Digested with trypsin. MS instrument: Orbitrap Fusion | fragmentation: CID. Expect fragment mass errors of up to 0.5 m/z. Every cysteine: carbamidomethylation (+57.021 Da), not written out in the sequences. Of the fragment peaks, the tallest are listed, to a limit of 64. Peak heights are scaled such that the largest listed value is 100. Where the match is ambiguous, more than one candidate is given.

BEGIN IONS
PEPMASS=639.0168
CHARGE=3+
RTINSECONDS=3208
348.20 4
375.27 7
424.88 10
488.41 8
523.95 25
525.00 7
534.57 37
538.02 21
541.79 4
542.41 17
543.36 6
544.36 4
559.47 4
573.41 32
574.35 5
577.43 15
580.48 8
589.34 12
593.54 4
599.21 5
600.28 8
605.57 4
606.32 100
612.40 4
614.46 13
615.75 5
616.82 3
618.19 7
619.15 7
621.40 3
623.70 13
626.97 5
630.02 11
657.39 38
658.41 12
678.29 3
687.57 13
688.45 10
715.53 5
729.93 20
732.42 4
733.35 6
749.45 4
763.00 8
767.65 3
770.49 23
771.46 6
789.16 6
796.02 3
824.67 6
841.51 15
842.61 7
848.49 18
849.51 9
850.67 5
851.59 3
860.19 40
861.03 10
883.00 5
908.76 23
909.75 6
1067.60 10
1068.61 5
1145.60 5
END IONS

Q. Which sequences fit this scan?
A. VPAAIHVCPEAIDGGPLAK (99%)

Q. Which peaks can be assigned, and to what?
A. {"542.41": "y6+", "657.39": "y7+", "770.49": "y8+", "841.51": "y9+", "1067.60": "y11+", "534.57": "y11++", "614.46": "y12++", "732.42": "y14++", "789.16": "y15++", "860.19": "y17++", "908.76": "y18++", "606.32": "y18+++", "589.34": "b6+", "848.49": "b8+", "424.88": "b8++", "538.02": "b10++", "1145.60": "b11+", "573.41": "b11++", "630.02": "b12++", "687.57": "b13++", "543.36": "y6+ M+1", "658.41": "y7+ M+1", "771.46": "y8+ M+1", "842.61": "y9+ M+1", "1068.61": "y11+ M+1"}

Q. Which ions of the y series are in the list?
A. y6, y7, y8, y9, y11, y12, y14, y15, y17 and y18.

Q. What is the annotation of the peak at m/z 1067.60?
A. That's y11+ at m/z 1067.60, in other words the last 11 residues (PEAIDGGPLAK), charge 1+.

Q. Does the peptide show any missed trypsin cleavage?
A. Count: 0.

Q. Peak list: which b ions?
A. b6, b8, b10, b11, b12 and b13.